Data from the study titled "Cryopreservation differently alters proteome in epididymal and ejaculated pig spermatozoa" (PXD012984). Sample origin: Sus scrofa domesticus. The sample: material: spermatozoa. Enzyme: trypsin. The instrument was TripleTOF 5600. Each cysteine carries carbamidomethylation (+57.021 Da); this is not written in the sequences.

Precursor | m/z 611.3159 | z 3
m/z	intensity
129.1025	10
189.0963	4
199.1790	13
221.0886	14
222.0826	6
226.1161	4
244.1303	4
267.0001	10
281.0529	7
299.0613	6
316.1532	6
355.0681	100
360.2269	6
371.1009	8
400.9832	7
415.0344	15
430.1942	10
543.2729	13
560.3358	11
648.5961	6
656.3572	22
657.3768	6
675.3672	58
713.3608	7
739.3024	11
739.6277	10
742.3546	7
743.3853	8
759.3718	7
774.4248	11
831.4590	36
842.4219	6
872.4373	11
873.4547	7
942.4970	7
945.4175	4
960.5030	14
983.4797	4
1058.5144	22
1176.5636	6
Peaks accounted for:
ion	m/z
y3	360.23
y5	560.34
y6	675.37
y7	774.42
y8	831.46
y9	960.50
y11	1176.56
b4	430.19
b5	543.27
b6	656.36
b7	743.39
b8	872.44
b10	1058.51
y1-18	129.10
y9-18	942.50
b9-18	983.48
int(DK)	244.13
int(DSL)	316.15
Possible peptides:
  ADDKLISEEGVDSLNVK - 0.99
Elemental formula: C77H130N20O31
Calculated mass: 1830.9211 Da
Mass error: +2.6 ppm
Share of listed intensity explained: 49%
Bonds covered: 10 of 16
Observed mass: 1830.926 Da
Stretches of unproven order: A1-K4, S13-L14, N15-K17